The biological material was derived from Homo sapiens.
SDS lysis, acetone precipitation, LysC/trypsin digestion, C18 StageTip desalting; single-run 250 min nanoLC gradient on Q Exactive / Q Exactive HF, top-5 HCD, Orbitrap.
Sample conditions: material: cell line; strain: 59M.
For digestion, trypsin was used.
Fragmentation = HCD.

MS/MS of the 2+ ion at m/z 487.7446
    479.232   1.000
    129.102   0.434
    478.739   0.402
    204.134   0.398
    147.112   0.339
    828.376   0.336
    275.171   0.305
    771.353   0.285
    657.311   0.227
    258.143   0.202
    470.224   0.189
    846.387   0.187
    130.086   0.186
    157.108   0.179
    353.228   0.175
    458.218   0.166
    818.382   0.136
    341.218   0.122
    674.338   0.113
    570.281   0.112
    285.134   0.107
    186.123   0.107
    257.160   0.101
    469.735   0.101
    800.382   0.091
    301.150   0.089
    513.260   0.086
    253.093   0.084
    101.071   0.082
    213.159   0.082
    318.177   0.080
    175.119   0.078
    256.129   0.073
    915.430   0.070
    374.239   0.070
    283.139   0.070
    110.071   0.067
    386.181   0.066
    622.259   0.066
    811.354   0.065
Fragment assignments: {"147.11": "y(1)", "204.13": "y(2)", "318.18": "y(3)", "622.26": "y(6)", "818.38": "y(8)", "353.23": "b(3)", "513.26": "b(4)", "570.28": "b(5)", "657.31": "b(6)", "771.35": "b(7)", "386.18": "b(7)++", "828.38": "b(8)", "129.10": "y(1)-H2O", "130.09": "y(1)-NH3", "186.12": "y(2)-H2O", "301.15": "y(3)-NH3", "811.35": "b(8)-NH3", "800.38": "a(8)", "478.74": "precursor-H2O++", "479.23": "precursor-NH3++"}
Proposed sequence: RPVC(cam)GSNGK
Estimated confidence: confident
Modified residues: carbamidomethylation on C4
Theoretical neutral mass: 973.4763 Da
Mass error: -1.7 ppm
Intensity explained: 66%
Bond coverage: 7 of 8
Protein match: Follistatin-related protein 1 (FSTL1, Q12841)
Protein positions: 63-71
Observed mass: 973.475 Da
Residues whose order the peaks leave open: P2-V3